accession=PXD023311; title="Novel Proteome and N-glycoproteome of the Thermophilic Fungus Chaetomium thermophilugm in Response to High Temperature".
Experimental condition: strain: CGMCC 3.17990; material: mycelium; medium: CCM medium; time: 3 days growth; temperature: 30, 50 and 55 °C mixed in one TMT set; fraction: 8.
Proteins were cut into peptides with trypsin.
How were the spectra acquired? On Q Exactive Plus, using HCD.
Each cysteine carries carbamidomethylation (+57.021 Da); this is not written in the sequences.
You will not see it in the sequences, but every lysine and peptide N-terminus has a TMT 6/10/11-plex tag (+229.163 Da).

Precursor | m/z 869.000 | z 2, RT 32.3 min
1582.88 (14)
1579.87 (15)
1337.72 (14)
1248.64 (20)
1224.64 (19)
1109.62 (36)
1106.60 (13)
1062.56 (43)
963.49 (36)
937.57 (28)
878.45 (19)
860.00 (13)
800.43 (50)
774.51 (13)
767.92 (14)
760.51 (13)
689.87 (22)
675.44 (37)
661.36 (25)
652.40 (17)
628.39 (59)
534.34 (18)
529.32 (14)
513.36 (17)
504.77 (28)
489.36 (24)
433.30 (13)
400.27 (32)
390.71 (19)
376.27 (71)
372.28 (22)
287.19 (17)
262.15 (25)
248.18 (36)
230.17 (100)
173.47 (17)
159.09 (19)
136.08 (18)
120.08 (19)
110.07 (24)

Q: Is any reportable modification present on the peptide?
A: No modifications to list.

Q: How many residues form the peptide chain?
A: Number of residues: 11.

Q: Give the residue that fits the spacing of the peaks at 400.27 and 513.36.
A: The residue matching the gap of 113.09 is leucine or isoleucine (L/I), residue mass 113.08.

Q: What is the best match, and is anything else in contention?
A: GIIDGDYVWLK, 0.99

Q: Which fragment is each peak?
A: imm(Y) = 136.08; imm(W) = 159.09; whole tag = 230.17; b1 = 287.19; a2 = 372.28; y1 = 376.27; b2 = 400.27; y2 = 489.36; b3 = 513.36; b4 = 628.39; y3 = 675.44; y4 = 774.51; b6 = 800.43; parent-H2O(2+) = 860.00; y5 = 937.57; b7 = 963.49; b8 = 1062.56; y7 = 1109.62; y8 = 1224.64; b9 = 1248.64; y9 = 1337.72

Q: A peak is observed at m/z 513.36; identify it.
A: You are looking at b3 at m/z 513.36, which corresponds to the first 3 residues (GII), charge 1+.